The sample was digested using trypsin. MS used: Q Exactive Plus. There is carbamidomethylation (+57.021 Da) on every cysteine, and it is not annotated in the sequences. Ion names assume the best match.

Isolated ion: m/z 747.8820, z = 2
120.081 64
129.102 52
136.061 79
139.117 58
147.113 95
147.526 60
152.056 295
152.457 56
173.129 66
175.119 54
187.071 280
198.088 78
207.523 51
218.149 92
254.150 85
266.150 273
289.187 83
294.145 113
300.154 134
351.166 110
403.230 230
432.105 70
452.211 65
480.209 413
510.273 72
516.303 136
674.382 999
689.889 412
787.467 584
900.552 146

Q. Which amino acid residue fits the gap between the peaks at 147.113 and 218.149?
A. Subtraction gives 71.036, which matches the residue mass of alanine (A) (71.037).

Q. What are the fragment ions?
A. y1 147.113 | y2 218.149 | y3 289.187 | y4 403.230 | y7 674.382 | y8 787.467 | y9 900.552 | y1-H2O 129.102 | b2-H3PO4 198.088 | int(GE) 187.071 | int(LGE) 300.154

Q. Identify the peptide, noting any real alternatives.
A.
* QS[+79.9663]LGELIGTLNAAK 99%